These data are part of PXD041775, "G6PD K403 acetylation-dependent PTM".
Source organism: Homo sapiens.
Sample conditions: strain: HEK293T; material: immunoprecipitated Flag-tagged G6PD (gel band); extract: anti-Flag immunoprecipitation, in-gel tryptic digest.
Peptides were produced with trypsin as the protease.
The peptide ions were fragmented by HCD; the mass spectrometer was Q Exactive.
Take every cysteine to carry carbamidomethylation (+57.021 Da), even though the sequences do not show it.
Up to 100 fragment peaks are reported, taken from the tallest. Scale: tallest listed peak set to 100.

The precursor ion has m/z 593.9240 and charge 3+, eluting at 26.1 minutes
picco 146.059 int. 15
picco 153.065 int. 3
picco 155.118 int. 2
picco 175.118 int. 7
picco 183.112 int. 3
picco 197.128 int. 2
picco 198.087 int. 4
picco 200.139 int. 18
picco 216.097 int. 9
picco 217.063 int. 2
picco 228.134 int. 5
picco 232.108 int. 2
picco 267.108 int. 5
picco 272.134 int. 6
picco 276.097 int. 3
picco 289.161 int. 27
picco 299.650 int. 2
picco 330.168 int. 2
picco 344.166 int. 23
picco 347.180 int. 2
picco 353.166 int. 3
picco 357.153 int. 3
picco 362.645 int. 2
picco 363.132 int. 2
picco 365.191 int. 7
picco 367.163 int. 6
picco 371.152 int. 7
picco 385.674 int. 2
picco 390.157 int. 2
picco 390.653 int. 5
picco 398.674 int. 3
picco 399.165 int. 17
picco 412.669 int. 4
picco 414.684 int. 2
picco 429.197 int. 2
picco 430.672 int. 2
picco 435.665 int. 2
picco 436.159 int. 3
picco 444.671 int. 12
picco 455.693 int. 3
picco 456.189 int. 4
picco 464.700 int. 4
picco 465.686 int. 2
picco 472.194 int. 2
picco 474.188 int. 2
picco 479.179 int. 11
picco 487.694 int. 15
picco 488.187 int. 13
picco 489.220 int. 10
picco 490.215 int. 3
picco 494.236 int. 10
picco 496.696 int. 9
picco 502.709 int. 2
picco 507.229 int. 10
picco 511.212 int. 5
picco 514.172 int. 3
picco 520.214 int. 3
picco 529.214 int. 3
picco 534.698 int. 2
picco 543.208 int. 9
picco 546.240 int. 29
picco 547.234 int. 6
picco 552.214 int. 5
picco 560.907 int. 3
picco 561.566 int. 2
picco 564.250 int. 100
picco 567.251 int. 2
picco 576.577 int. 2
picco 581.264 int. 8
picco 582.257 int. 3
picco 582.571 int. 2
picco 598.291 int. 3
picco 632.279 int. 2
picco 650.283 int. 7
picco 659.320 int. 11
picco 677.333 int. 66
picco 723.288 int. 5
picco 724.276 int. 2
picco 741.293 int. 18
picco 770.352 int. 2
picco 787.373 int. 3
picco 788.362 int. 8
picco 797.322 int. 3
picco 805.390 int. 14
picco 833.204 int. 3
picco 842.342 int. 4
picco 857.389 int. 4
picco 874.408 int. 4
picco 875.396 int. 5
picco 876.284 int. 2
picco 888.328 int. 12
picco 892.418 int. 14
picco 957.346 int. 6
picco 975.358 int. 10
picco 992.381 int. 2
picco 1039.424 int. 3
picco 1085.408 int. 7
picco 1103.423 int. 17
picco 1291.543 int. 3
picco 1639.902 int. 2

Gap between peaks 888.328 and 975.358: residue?
The distance between the peaks is 87.030, which fits the residue mass of serine (S), 87.032.

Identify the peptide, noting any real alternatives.
NIHESCM[Oxidation]SQIGW[Dioxidation]NR, probability 0.90

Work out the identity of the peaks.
{"175.118": "y1", "289.161": "y2", "507.229": "y3", "564.250": "y4", "677.333": "y5", "805.390": "y6", "892.418": "y7", "228.134": "b2", "365.191": "b3", "494.236": "b4", "581.264": "b5", "741.293": "b6", "371.152": "b6 2+", "888.328": "b7", "444.671": "b7 2+", "975.358": "b8", "488.187": "b8 2+", "1103.423": "b9", "552.214": "b9 2+", "272.134": "y2-NH3", "489.220": "y3-H2O", "546.240": "y4-H2O", "788.362": "y6-NH3", "874.408": "y7-H2O", "875.396": "y7-NH3", "347.180": "b3-H2O", "723.288": "b6-H2O", "724.276": "b6-NH3", "435.665": "b7-H2O 2+", "436.159": "b7-NH3 2+", "957.346": "b8-H2O", "479.179": "b8-H2O 2+", "1039.424": "b9-CH4SO", "1085.408": "b9-H2O", "543.208": "b9-H2O 2+", "200.139": "a2", "198.087": "SQ-H2O internal", "216.097": "SQ internal", "267.108": "HE internal", "276.097": "GW[Dioxidation] internal", "363.132": "M[Oxidation]SQ internal", "514.172": "HESC internal"}

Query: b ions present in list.
b2, b3, b4, b5, b6, b7, b8 and b9.

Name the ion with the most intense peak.
The m/z 564.250 peak is y4, meaning the last 4 residues (GWNR), charge 1+.

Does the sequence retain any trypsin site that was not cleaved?
No.